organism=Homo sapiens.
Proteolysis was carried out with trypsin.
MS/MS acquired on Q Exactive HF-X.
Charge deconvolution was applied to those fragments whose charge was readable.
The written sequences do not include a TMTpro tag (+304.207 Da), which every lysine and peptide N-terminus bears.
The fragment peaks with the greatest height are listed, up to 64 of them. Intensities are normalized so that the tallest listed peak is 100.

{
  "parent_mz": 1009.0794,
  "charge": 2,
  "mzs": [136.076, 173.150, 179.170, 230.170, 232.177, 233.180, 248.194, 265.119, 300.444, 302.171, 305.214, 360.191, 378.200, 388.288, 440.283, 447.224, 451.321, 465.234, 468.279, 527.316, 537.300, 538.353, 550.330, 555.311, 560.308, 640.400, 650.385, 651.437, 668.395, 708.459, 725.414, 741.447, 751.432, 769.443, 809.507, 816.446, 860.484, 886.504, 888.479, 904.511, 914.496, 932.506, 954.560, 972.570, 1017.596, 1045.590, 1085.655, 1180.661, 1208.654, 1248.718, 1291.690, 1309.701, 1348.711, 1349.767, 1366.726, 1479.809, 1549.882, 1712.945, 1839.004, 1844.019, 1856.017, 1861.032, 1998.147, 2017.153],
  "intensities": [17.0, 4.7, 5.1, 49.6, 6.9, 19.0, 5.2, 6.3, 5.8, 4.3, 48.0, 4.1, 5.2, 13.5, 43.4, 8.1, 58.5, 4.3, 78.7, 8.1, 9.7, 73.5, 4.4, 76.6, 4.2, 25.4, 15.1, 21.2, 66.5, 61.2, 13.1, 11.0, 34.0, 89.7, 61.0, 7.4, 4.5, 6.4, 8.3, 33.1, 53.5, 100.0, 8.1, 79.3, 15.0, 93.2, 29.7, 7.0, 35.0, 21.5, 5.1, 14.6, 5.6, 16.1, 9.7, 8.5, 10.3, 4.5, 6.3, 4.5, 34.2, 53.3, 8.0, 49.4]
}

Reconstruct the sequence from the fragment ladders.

Taking the precursor at m/z 1009.0794 with its charge of 2+, we get a neutral mass of 2016.144 Da.

y ions, from the C-terminus, starting at water plus a proton (19.018):
y1 451.321: +432.303 = K(+304.21)
y2 538.353: +87.032 = S
y3 651.437: +113.084 = L/I
y4 708.459: +57.022 = G
y5 809.507: +101.048 = T
y6 972.570: +163.063 = Y
y7 1085.655: +113.085 = L/I
y8 1248.718: +163.063 = Y
y9 1349.767: +101.049 = T
y11 1549.882: +200.115 = a gap that may be L/I + S, or T + V (this step gives no order)
Delta mass, final y ion to intact peptide (MH+): 467.27 = Y with the terminal +304.21

Here is the b series, read from the N-terminus and starting from a proton (1.007):
b1 468.279: +467.272 = Y with the terminal +304.21
b2 555.311: +87.032 = S
b3 668.395: +113.084 = L/I
b4 769.443: +101.048 = T
b5 932.506: +163.063 = Y
b6 1045.590: +113.084 = L/I
b7 1208.654: +163.064 = Y
b8 1309.701: +101.047 = T
b9 1366.726: +57.025 = G
b10 1479.809: +113.083 = L/I
Subtracting water and the last b ion from MH+: 519.33 = a gap that may be K(+304.21) + S (this step gives no order)

The spectrum matches YSLTYIYTGLSK, whose calculated mass is 2016.143 Da. These steps cannot tell L from I.

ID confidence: 99%
Peak assignments:
| m/z | ion |
|---|---|
| 451.321 | y1 |
| 538.353 | y2 |
| 651.437 | y3 |
| 708.459 | y4 |
| 809.507 | y5 |
| 972.570 | y6 |
| 1085.655 | y7 |
| 1248.718 | y8 |
| 1349.767 | y9 |
| 1549.882 | y11 |
| 468.279 | b1 |
| 555.311 | b2 |
| 668.395 | b3 |
| 769.443 | b4 |
| 932.506 | b5 |
| 1045.590 | b6 |
| 1208.654 | b7 |
| 1309.701 | b8 |
| 1366.726 | b9 |
| 1479.809 | b10 |
| 954.560 | y6-H2O |
| 537.300 | b2-H2O |
| 650.385 | b3-H2O |
| 751.432 | b4-H2O |
| 914.496 | b5-H2O |
| 1291.690 | b8-H2O |
| 1348.711 | b9-H2O |
| 440.283 | a1 |
| 527.316 | a2 |
| 640.400 | a3 |
| 741.447 | a4 |
| 904.511 | a5 |
| 1017.596 | a6 |
| 1180.661 | a7 |
| 2017.153 | p |
| 265.119 | int TY |
| 302.171 | int SLT |
| 360.191 | int LTY-H2O |
| 378.200 | int LTY |
| 465.234 | int SLTY |
| 136.076 | imm Y |
| 305.214 | cleaved tag |